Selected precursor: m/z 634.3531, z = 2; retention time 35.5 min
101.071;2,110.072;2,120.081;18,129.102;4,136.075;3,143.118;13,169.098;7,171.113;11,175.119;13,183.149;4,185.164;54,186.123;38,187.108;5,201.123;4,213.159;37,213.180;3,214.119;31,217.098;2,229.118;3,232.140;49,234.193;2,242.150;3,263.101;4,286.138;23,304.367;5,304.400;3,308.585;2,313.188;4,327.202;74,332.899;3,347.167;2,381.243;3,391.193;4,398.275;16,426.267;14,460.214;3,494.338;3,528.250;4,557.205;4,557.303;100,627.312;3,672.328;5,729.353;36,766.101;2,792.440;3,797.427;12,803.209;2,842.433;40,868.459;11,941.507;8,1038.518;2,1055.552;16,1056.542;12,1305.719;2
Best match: IVNVIGDPIDGR (confidence 0.99)
Calculated monoisotopic mass: 1266.6932 Da; Intensity explained: 81%; Backbone bonds with an ion: 9 of 11; Protein: ATP synthase subunit beta, mitochondrial (PMIC02512_LOCUS1331, A0A7S2X5I1); Residues whose order the peaks leave open: I1-V2, P8-I9
Ions assigned: internal IG-CO at 143.118 | internal IG at 171.113 | y1 at 175.119 | a2 at 185.164 | internal VN-CO at 186.123 | internal ID-CO at 201.123 | b2 at 213.159 | internal VN at 214.119 | internal ID at 229.118 | y2 at 232.140 | internal IGD at 286.138 | internal VNV at 313.188 | b3 at 327.202 | y3 at 347.167 | a4 at 398.275 | b4 at 426.267 | y5 at 557.303 | y6 at 672.328 | y7 at 729.353 | y8 at 842.433 | y9 at 941.507 | y10-NH3 at 1038.518 | y10 at 1055.552

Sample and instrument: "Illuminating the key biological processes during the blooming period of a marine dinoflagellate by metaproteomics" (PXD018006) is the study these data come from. The sample derives from Prorocentrum donghaiense. Metaproteomic comparison of field-collected cells of the bloom-forming marine dinoflagellate Prorocentrum donghaiense at non-bloom, mid-bloom and late-bloom stages, asking how high biomass growth is sustained under low CO2 and inorganic nutrients. The deposited runs appear to be high-pH fractions of peptide samples. Conditions of this sample: material: cells (field phytoplankton); setting: coastal sea, dinoflagellate bloom area; extract: tryptic peptides, high-pH reversed-phase fraction. Digestion: trypsin. The mass spectrometer used was Q Exactive HF, with HCD as the fragmentation method.